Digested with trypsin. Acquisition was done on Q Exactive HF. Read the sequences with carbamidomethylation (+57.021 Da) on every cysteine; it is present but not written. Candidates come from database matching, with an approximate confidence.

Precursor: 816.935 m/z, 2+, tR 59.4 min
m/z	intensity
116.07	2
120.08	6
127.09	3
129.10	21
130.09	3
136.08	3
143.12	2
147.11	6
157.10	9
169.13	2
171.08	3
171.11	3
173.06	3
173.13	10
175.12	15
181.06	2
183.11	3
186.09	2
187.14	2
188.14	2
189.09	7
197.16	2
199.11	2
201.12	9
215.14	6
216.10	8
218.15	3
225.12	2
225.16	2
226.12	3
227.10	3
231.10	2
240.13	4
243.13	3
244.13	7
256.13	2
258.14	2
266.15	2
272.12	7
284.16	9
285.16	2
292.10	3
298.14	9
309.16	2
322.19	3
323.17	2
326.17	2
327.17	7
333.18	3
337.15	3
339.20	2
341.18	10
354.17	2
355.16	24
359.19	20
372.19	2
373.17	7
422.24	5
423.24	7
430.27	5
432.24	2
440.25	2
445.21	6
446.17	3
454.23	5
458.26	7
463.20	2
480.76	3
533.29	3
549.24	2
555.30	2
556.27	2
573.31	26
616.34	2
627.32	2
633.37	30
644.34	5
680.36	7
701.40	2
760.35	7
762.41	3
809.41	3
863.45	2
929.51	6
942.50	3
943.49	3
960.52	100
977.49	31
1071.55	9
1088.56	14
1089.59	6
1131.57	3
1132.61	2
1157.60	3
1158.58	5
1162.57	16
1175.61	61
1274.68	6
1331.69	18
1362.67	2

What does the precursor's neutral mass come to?
M = (m/z − 1.00728) × 2 = 1631.855 Da.

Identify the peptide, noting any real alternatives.
STIGVSQPTEPITFR
Estimated probability: 99%
Next best: none close

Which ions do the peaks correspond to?
- 175.12: y1
- 322.19: y2
- 423.24: y3
- 633.37: y5
- 762.41: y6
- 960.52: y8
- 480.76: y8 2+
- 1088.56: y9
- 1175.61: y10
- 1274.68: y11
- 1331.69: y12
- 189.09: b2
- 359.19: b4
- 458.26: b5
- 616.34: y5-NH3
- 942.50: y8-H2O
- 943.49: y8-NH3
- 1071.55: y9-NH3
- 1157.60: y10-H2O
- 1158.58: y10-NH3
- 171.08: b2-H2O
- 284.16: b3-H2O
- 341.18: b4-H2O
- 440.25: b5-H2O
- 430.27: a5
- 129.10: int(GV-CO)
- 143.12: int(IG-CO)
- 157.10: int(GV)
- 171.11: int(IG)
- 187.14: int(TI-CO)
- 199.11: int(PT)
- 215.14: int(TI)
- 216.10: int(SQ)
- 226.12: int(QP)
- 227.10: int(EP)
- 231.10: int(TE)
- 244.13: int(GVS)
- 309.16: int(QPT-H2O)
- 327.17: int(QPT)
- 120.08: Imm-F

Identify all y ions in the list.
y1, y2, y3, y5, y6, y8, y9, y10, y11 and y12.